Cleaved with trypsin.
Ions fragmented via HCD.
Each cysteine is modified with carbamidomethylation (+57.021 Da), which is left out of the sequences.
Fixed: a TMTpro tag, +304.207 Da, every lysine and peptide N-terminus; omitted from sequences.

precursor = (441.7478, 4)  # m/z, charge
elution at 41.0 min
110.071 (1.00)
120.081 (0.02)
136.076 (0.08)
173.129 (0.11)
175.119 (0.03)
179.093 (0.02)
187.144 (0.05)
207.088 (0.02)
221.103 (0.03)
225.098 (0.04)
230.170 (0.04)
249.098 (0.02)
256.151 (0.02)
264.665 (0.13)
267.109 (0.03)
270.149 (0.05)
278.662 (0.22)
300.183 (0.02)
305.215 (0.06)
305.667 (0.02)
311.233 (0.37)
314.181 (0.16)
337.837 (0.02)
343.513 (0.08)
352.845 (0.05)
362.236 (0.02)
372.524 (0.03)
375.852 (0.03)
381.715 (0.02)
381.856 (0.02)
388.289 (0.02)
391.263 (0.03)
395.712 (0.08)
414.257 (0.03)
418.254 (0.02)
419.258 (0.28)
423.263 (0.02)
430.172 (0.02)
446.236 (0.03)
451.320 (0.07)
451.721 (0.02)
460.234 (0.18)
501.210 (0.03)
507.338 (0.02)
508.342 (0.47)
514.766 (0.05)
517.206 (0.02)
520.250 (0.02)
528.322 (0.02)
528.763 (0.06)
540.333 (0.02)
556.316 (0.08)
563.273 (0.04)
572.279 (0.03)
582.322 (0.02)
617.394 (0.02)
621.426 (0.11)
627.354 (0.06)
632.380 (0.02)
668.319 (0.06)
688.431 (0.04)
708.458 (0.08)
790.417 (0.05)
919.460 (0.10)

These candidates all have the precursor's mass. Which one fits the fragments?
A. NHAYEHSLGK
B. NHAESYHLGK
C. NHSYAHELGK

The answer is A, NHAYEHSLGK. Matched ions (b and y): 18 for A, 10 for B and 8 for C.

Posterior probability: 99%
Matched peaks: 110.071 imm. H; 136.076 imm. Y; 207.088 internal HS-H2O; 225.098 internal HS; 249.098 internal EH-H2O; 267.109 internal EH; 270.149 b2-NH3 2+; 278.662 b2 2+; 305.215 whole tag; 305.667 b3-NH3 2+; 314.181 b3 2+; 352.845 b6 3+; 381.856 b7 3+; 391.263 a1; 395.712 b4 2+; 414.257 y5-H2O 2+; 419.258 b1; 423.263 y5 2+; 430.172 internal YEH; 451.320 y1; 451.721 b5-NH3 2+; 460.234 b5 2+; 501.210 internal HAYE; 508.342 y2; 517.206 internal YEHS; 520.250 b6-NH3 2+; 528.322 a2; 528.763 b6 2+; 556.316 b2; 563.273 b7-H2O 2+; 572.279 b7 2+; 621.426 y3; 627.354 b3; 708.458 y4; 790.417 b4; 919.460 b5